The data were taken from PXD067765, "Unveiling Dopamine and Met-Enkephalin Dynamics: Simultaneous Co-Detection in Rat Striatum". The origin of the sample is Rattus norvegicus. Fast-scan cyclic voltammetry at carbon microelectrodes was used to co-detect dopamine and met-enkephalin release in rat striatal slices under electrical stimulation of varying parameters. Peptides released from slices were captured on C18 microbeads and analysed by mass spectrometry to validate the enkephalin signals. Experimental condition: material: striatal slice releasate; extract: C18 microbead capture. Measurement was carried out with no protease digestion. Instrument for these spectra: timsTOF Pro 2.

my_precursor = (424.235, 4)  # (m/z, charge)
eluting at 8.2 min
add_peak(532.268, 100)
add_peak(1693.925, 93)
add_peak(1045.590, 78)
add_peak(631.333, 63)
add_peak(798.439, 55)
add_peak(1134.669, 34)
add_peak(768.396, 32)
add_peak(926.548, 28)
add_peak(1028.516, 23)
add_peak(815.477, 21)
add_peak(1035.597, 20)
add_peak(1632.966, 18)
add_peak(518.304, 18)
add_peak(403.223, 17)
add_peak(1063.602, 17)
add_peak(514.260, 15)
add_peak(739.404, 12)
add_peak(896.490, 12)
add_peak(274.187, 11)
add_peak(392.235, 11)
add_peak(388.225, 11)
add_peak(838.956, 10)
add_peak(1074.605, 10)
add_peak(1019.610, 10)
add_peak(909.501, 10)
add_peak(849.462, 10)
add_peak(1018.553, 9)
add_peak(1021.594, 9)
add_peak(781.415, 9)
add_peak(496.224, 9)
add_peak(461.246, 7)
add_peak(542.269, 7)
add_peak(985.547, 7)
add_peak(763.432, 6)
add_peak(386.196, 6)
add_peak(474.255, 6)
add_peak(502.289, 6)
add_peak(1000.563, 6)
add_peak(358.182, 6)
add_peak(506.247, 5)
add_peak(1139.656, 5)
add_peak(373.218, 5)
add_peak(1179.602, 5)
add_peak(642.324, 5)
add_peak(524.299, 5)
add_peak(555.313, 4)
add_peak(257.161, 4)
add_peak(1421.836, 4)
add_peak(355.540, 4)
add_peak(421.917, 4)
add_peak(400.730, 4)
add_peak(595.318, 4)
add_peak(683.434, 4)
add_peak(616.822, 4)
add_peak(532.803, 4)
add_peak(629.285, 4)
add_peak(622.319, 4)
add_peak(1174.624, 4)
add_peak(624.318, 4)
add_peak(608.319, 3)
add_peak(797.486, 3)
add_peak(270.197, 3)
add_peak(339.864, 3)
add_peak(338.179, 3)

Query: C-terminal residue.
Arginine [R].

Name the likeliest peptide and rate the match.
RLREKDKHVEEVR (prob. 99%)

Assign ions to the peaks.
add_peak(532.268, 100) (y4)
add_peak(1693.925, 93) (p)
add_peak(1045.590, 78) (b8-H2O)
add_peak(631.333, 63) (y5)
add_peak(798.439, 55) (b6)
add_peak(1134.669, 34) (unassigned)
add_peak(768.396, 32) (y6)
add_peak(926.548, 28) (b7)
add_peak(1028.516, 23) (unassigned)
add_peak(815.477, 21) (unassigned)
add_peak(1035.597, 20) (a8)
add_peak(1632.966, 18) (unassigned)
add_peak(518.304, 18) (unassigned)
add_peak(403.223, 17) (y3)
add_peak(1063.602, 17) (b8)
add_peak(514.260, 15) (y4-H2O)
add_peak(739.404, 12) (unassigned)
add_peak(896.490, 12) (y7)
add_peak(274.187, 11) (y2)
add_peak(392.235, 11) (unassigned)
add_peak(388.225, 11) (b9^3+)
add_peak(838.956, 10) (unassigned)
add_peak(1074.605, 10) (unassigned)
add_peak(1019.610, 10) (unassigned)
add_peak(909.501, 10) (b7-NH3)
add_peak(849.462, 10) (unassigned)
add_peak(1018.553, 9) (unassigned)
add_peak(1021.594, 9) (unassigned)
add_peak(781.415, 9) (b6-NH3)
add_peak(496.224, 9) (unassigned)
add_peak(461.246, 7) (unassigned)
add_peak(542.269, 7) (unassigned)
add_peak(985.547, 7) (unassigned)
add_peak(763.432, 6) (unassigned)
add_peak(386.196, 6) (y3-NH3)
add_peak(474.255, 6) (b11^3+)
add_peak(502.289, 6) (unassigned)
add_peak(1000.563, 6) (unassigned)
add_peak(358.182, 6) (unassigned)
add_peak(506.247, 5) (y8^2+)
add_peak(1139.656, 5) (y9)
add_peak(373.218, 5) (unassigned)
add_peak(1179.602, 5) (unassigned)
add_peak(642.324, 5) (unassigned)
add_peak(524.299, 5) (unassigned)
add_peak(555.313, 4) (b4)
add_peak(257.161, 4) (y2-NH3)
add_peak(1421.836, 4) (unassigned)
add_peak(355.540, 4) (unassigned)
add_peak(421.917, 4) (unassigned)
add_peak(400.730, 4) (unassigned)
add_peak(595.318, 4) (unassigned)
add_peak(683.434, 4) (b5)
add_peak(616.822, 4) (unassigned)
add_peak(532.803, 4) (unassigned)
add_peak(629.285, 4) (unassigned)
add_peak(622.319, 4) (unassigned)
add_peak(1174.624, 4) (unassigned)
add_peak(624.318, 4) (unassigned)
add_peak(608.319, 3) (unassigned)
add_peak(797.486, 3) (unassigned)
add_peak(270.197, 3) (b2)
add_peak(339.864, 3) (unassigned)
add_peak(338.179, 3) (unassigned)

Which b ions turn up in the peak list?
b2, b4, b5, b6, b7, b8, b9 and b11.